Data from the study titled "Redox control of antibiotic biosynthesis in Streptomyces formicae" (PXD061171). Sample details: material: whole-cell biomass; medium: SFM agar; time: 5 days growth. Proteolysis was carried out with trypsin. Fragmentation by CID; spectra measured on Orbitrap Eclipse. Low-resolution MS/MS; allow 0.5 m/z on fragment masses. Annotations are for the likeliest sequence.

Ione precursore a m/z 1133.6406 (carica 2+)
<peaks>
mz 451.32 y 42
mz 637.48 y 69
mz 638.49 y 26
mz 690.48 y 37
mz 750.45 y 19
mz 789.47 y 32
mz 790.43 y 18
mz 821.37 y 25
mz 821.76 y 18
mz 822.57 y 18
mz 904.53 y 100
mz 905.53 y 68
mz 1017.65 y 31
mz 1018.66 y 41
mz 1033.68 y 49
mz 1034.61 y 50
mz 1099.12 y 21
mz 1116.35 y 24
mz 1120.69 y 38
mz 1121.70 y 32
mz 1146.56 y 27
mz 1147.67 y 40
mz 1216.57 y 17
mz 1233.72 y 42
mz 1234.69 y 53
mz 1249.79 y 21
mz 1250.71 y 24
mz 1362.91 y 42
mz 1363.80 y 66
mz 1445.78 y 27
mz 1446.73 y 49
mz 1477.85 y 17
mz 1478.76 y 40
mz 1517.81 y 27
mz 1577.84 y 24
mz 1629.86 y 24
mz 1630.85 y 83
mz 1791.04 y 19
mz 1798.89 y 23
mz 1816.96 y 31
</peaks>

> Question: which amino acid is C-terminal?
Lysine, i.e. K.

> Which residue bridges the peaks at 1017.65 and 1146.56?
The gap comes to 128.91. The residue that fits is glutamate (E), residue mass 129.04.

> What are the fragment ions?
451.32 -> y1 | 637.48 -> y3 | 750.45 -> y4 | 821.76 -> y5 | 1033.68 -> y7 | 1120.69 -> y8 | 1249.79 -> y9 | 1362.91 -> y10 | 1477.85 -> y11 | 690.48 -> b5 | 789.47 -> b6 | 904.53 -> b7 | 1017.65 -> b8 | 1146.56 -> b9 | 1233.72 -> b10 | 1445.78 -> b12 | 1629.86 -> b14 | 638.49 -> y3 M+1 | 790.43 -> b6 M+1 | 905.53 -> b7 M+1 | 1121.70 -> y8 M+1

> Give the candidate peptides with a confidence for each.
- [TMTpro]-ATGGVVDLESPDAISVK[TMTpro] [99%]

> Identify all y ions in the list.
y1, y3, y4, y5, y7, y8, y9, y10 and y11.

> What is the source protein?
Trypsin-like protease (KY5_1984c, A0A291Q5W9), residues 104 to 120.